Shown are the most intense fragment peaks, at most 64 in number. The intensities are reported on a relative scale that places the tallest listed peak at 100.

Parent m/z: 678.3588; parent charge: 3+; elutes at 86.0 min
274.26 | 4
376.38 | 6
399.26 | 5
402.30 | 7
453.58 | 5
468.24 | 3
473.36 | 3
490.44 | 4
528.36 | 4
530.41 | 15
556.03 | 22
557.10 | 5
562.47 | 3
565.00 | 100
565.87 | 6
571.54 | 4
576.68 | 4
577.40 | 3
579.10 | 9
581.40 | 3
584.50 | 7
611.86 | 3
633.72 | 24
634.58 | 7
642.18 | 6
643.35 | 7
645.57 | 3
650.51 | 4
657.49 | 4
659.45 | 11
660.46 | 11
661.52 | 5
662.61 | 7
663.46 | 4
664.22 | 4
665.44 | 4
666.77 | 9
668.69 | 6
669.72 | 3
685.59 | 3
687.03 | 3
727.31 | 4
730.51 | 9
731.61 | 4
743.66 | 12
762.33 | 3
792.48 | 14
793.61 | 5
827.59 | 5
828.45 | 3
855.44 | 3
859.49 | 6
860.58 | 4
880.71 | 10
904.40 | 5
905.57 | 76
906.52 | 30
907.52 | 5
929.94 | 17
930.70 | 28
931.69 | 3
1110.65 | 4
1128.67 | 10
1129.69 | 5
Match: (tmt)-FGDWGIPTAESLQQVR [99%]
Formula: C89[13C]4H142N23[15N]O27 | Theoretical neutral mass: 2032.0581 Da | Organism: Synechococcus sp.
Peak labels:
mz,ion
274.26,y2
402.30,y3
530.41,y4
556.03,y10-H2O^2+
565.00,y10^2+
579.10,b9-H2O^2+
730.51,y6
731.61,y6 isotope
792.48,b5
793.61,b5 isotope
859.49,y7
860.58,y7 isotope
880.71,b14^2+
905.57,b6
906.52,b6 isotope
929.94,b15^2+
1110.65,y10-H2O
1128.67,y10
1129.69,y10 isotope

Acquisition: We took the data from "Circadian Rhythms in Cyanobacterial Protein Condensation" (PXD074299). The sample originates from Synechococcus elongatus PCC 7942 = FACHB-805. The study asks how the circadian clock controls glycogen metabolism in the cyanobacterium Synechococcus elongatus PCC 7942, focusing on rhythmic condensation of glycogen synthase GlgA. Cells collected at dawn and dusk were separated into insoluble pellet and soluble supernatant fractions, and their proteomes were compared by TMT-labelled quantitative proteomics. Sample details: strain: PCC 7942; time: dawn; extract: soluble supernatant fraction. Peptides were produced with trypsin as the protease. How were the spectra acquired? On Orbitrap Fusion Lumos, using CID. Fragments were measured at unit resolution, so match them within 0.5 m/z.